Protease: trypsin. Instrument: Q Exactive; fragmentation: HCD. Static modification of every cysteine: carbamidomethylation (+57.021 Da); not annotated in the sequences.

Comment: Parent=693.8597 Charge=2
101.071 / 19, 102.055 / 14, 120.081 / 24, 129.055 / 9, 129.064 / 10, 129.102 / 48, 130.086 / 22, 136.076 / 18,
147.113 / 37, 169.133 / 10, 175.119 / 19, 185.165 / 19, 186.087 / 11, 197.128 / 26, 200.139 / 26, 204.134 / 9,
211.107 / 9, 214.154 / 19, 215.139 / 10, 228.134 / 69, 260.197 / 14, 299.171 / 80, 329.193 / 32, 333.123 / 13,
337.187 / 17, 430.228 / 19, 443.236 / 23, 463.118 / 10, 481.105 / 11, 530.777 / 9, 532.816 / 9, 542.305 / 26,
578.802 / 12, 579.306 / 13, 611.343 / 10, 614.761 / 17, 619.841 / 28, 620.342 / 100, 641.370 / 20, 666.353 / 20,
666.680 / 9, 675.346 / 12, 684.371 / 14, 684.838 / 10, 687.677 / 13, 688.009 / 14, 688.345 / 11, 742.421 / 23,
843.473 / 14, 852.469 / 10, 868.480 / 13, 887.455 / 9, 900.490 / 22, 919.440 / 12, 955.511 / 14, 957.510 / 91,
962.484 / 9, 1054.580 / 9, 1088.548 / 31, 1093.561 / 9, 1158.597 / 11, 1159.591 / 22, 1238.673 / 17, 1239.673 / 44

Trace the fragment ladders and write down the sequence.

The 2+ precursor at m/z 693.8597 corresponds to a neutral mass of 1385.705 Da.

y ladder from the C-terminus, baseline water + proton = 19.018:
y1 175.119: +156.101 = R
y3 329.193: +154.074 = maybe G + P; order not shown
y4 443.236: +114.043 = N
y5 542.305: +99.069 = V
y6 641.370: +99.065 = V
y7 742.421: +101.051 = T
y8 843.473: +101.052 = T
y9 900.490: +57.017 = G
y10 957.510: +57.020 = G
y11 1088.548: +131.038 = M
y12 1159.591: +71.043 = A
The gap from the last y ion to the whole peptide (MH+) is 227.12, which corresponds to maybe A + R, or L/I + N, or Q + V; order not shown

We read the b series from the N-terminus, starting from a proton (1.007):
b2 228.134: +227.127 = maybe A + R, or L/I + N, or Q + V; order not shown
b3 299.171: +71.037 = A

Sequence with mass gaps: [227.127]AMGGTTVVN[154.074]R.

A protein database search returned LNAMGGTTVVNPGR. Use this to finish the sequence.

The gap of 227.127 is LN, calculated 227.127.
The gap of 154.074 is PG, calculated 154.074.
The peptide's calculated mass is 1385.709 Da.

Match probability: 0.99
Explained peaks: y1 = 175.12, a2 = 200.14, b2-NH3 = 211.11, b2 = 228.13, b3 = 299.17, y3 = 329.19, y4 = 443.24, y5 = 542.31, y6 = 641.37, y7 = 742.42, y8 = 843.47, y9 = 900.49, y10 = 957.51, y11 = 1088.55, y12 = 1159.59